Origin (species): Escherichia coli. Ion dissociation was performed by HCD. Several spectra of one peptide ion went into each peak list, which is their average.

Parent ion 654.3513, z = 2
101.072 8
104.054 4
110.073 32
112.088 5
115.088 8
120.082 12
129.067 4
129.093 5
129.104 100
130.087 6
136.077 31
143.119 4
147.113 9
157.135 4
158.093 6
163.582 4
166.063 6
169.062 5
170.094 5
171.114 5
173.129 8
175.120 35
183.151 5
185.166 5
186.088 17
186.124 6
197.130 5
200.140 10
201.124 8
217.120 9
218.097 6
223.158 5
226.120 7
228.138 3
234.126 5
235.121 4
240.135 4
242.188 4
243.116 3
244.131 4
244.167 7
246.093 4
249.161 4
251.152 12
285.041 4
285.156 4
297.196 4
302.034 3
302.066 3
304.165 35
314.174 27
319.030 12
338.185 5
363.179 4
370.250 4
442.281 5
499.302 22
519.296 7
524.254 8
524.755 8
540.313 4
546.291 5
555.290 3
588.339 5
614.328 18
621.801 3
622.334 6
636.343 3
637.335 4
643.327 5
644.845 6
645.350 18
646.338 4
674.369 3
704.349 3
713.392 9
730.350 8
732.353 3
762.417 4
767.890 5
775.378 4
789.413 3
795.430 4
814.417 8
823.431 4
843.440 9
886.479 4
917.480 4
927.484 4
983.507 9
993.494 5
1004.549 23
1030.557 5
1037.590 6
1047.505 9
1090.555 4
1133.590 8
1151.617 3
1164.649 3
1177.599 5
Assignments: 175.12 y1; 304.17 y2; 546.29 y4; 201.12 b2; 762.42 b6; 1004.55 b8; 1133.59 b9; 158.09 y1-NH3; 814.42 y6-NH3; 927.48 y7-NH3; 1090.56 y8-NH3; 1177.60 y9-NH3; 173.13 a2; 645.35 p-H2O++; 112.09 immonium R-NH3; 136.08 immonium Y
Suggested sequence: LSYLRELEER, probability 90%
Chemical formula: C57H94N16O19 | Share of listed intensity explained: 24% | Protein match: Protein YhgF (yhgF, P46837) | Protein positions: 60-69 | Organism: Escherichia coli | Order not shown by the fragments: L1-S2, Y3-E6, L7-E8